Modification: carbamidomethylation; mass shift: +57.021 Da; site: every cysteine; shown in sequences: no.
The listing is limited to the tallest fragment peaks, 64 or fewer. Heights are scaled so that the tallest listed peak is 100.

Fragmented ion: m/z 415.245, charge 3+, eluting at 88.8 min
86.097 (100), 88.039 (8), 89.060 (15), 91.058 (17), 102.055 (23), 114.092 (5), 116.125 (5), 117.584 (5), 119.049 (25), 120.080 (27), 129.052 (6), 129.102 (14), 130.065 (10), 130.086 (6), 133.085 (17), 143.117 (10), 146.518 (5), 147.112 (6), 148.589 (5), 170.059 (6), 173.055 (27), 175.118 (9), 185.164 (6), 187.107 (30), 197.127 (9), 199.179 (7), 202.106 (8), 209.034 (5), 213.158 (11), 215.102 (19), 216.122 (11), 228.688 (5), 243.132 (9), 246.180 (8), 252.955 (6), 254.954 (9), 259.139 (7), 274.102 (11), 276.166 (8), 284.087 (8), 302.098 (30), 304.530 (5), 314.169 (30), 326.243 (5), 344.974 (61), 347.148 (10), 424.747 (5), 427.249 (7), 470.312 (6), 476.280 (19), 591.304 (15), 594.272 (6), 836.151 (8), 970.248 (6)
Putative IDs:
- DVVILLDSITR 0.99
Modified residues: none; Calculated mass: 1242.7184 Da; Backbone bonds with an ion: 7 of 10; Source protein: Transcription termination factor Rho (rho, A0A0K2G8R5); Residues: 264-274; Taxon: Nitrospira moscoviensis
Ion assignments: [(86.097, "immonium L/I"), (88.039, "a1"), (175.118, "y1"), (187.107, "a2"), (215.102, "b2"), (259.139, "y2-NH3"), (276.166, "y2"), (314.169, "b3"), (326.243, "internal-VIL"), (427.249, "b4"), (476.280, "y4"), (591.304, "y5")]

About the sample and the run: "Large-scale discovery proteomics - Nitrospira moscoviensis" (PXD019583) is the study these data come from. In terms of species, the sample is from Nitrospira moscoviensis. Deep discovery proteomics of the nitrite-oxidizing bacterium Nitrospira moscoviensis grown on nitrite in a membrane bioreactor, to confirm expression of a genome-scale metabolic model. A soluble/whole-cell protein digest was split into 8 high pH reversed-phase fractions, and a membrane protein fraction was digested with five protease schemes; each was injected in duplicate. Recorded for this sample: run type: fraction series; strain: M-1; genome: NZ_CP011801.1; material: cells; medium: NOB mineral salts medium with nitrite; setting: membrane bioreactor, steady state; extract: soluble protein fraction, high pH reversed-phase fractionated; fraction: high pH fraction 6. Enzyme used for proteolysis: trypsin. Note that the instrument was Q Exactive.